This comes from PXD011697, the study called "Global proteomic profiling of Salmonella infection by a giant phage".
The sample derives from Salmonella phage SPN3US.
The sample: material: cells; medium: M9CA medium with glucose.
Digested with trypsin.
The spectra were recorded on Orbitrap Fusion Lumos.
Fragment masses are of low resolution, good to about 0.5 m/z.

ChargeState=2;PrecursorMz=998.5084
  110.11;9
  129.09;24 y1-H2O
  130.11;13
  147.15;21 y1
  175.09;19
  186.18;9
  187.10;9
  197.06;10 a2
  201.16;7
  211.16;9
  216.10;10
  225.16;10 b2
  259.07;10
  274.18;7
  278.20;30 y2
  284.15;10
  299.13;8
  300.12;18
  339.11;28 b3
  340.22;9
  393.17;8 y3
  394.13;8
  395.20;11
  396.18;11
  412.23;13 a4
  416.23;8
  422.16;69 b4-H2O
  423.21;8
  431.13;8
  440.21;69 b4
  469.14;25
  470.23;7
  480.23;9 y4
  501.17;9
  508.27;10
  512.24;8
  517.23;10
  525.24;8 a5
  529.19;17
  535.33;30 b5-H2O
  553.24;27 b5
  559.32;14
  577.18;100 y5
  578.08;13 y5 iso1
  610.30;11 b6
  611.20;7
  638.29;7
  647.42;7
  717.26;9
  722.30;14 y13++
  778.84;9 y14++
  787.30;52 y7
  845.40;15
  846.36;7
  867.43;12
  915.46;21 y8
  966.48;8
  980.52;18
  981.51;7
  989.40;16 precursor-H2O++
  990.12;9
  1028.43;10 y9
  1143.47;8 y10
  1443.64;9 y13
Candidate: (pyro)-QLNTLGQDDIKPIPSDMK (prob. 0.99)
Modifications: cyclisation to pyroglutamate on the N-terminus; Formula: C86H142N22O30S; Error: +2.0 ppm; Matched intensity: 60%; From protein: Uncharacterized protein (SPN3US_0254, G5DEZ7); Residues: 3-20; Precursor neutral mass: 1995.002 Da